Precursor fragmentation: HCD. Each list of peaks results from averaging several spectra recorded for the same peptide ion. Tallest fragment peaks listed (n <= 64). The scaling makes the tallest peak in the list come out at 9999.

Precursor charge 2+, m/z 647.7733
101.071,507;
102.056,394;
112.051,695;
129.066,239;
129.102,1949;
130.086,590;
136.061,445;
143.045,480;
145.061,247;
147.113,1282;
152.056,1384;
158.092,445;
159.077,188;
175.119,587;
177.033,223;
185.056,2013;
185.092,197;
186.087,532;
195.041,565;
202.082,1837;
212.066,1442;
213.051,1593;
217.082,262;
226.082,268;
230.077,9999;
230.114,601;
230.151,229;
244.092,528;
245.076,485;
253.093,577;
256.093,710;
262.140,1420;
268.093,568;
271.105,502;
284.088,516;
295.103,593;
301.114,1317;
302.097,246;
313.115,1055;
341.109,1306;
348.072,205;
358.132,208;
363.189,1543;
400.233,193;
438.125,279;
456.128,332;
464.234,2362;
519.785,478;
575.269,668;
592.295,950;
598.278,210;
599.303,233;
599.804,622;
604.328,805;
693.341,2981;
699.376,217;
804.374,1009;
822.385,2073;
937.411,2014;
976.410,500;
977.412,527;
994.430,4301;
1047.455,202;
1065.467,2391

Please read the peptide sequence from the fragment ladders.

Converting the precursor at m/z 647.7733 (2+) to neutral mass gives 1293.532 Da.

Take water plus a proton (19.018) as the start and read the y series from the C-terminus:
y1 147.113: +128.095 = K
y2 262.140: +115.027 = D
y3 363.189: +101.049 = T
y4 464.234: +101.045 = T
y5 592.295: +128.061 = Q
y6 693.341: +101.046 = T
y7 822.385: +129.044 = E
y8 937.411: +115.026 = D
y9 994.430: +57.019 = G
y10 1065.467: +71.037 = A
How far from the last y ion to MH+? 229.07 = a gap consistent with D + N

b-ion series, N-terminus onward, starting at 1.007 (a proton):
b2 230.077: +229.070 = a gap consistent with D + N
b3 301.114: +71.037 = A
b4 358.132: +57.018 = G

That gives (229.070 Da)AGDETQTTDK; these steps do not settle the rest.

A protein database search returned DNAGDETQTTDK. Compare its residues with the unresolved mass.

- DN: calculated 229.070, observed 229.070
Calculated mass 1293.532 Da; observed 1293.532 Da.

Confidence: 99%
Peak labels: y(1) = 147.113, y(2) = 262.140, y(3) = 363.189, y(4) = 464.234, y(5) = 592.295, y(6) = 693.341, y(7) = 822.385, y(8) = 937.411, y(9) = 994.430, y(10) = 1065.467, b(2) = 230.077, b(3) = 301.114, b(4) = 358.132, y(1)-H2O = 129.102, y(1)-NH3 = 130.086, y(5)-NH3 = 575.269, y(7)-H2O = 804.374, y(9)-NH3 = 977.412, y(10)-H2O = 1047.455, b(2)-H2O = 212.066, b(2)-NH3 = 213.051, b(3)-NH3 = 284.088, b(4)-NH3 = 341.109, a(2) = 202.082, int(AG) = 129.066, int(NA-CO) = 158.092, int(NA) = 186.087, int(TD) = 217.082, int(TQ) = 230.114, int(AGD) = 244.092, int(DE) = 245.076, int(GDE) = 302.097, immonium Q = 101.071, immonium E = 102.056